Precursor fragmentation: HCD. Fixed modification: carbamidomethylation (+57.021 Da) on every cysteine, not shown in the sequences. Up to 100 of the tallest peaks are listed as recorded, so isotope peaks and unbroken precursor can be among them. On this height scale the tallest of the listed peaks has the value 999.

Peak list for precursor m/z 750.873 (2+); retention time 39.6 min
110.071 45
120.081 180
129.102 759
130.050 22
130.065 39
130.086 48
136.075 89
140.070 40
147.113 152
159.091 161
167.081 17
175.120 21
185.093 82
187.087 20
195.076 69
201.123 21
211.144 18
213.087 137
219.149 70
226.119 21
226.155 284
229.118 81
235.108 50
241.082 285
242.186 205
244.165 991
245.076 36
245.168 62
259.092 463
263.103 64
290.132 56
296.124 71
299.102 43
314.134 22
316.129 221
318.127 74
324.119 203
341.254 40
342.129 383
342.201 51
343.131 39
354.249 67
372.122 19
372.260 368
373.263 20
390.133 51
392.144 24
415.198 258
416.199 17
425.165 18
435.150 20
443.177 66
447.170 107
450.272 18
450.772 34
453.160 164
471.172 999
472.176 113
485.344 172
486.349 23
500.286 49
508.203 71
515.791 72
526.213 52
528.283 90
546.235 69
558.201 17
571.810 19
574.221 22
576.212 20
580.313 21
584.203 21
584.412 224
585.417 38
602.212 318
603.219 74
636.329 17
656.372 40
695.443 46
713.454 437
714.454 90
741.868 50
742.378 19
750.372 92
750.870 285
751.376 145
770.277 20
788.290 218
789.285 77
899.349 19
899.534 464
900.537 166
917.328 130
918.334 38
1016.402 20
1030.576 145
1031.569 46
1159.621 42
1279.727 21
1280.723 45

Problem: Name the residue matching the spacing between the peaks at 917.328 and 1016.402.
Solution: Here the gap is 99.074, a match for valine (V) with its residue mass of 99.068.

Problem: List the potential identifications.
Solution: (pyro)-QTEEMWEVLKPK
Chance of being right: 99%

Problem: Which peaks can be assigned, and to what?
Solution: 147.113 y1, 244.165 y2, 372.260 y3, 485.344 y4, 584.412 y5, 713.454 y6, 899.534 y7, 450.272 y7^2+, 1030.576 y8, 515.791 y8^2+, 1159.621 y9, 580.313 y9^2+, 213.087 b2, 342.129 b3, 471.172 b4, 602.212 b5, 788.290 b6, 917.328 b7, 1016.402 b8, 129.102 y1-H2O, 130.086 y1-NH3, 226.155 y2-H2O, 354.249 y3-H2O, 695.443 y6-H2O, 195.076 b2-H2O, 324.119 b3-H2O, 453.160 b4-H2O, 584.203 b5-H2O, 770.277 b6-H2O, 185.093 a2, 314.134 a3, 443.177 a4, 574.221 a5, 741.868 precursor-H2O^2+, 750.870 precursor^2+, 201.123 int(EV-CO), 229.118 int(EV), 241.082 int(EE-H2O), 242.186 int(LK), 259.092 int(EE), 290.132 int(MW-CO), 316.129 int(WE), 318.127 int(MW), 341.254 int(VLK), 342.201 int(EVL), 372.122 int(EEM-H2O), 390.133 int(EEM), 415.198 int(WEV), 447.170 int(EMW), 528.283 int(WEVL), 546.235 int(MWEV), 576.212 int(EEMW), 159.091 immonium W, 245.168 y2 iso1, 343.131 b3 iso1, 373.263 y3 iso1, 416.199 int(WEV) iso1, 472.176 b4 iso1, 486.349 y4 iso1, 585.417 y5 iso1, 603.219 b5 iso1, 714.454 y6 iso1, 751.376 precursor^2+ iso1, 900.537 y7 iso1, 918.334 b7 iso1

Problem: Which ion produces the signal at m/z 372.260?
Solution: mz=372.260; ion=y3; description=the last 3 residues (KPK), charge 1+

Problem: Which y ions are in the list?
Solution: y1, y2, y3, y4, y5, y6, y7, y8 and y9.

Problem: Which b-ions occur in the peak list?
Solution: b2, b3, b4, b5, b6, b7 and b8.

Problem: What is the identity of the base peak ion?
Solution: Assignment for m/z 471.172: b4, i.e. the first 4 residues (QTEE), charge 1+.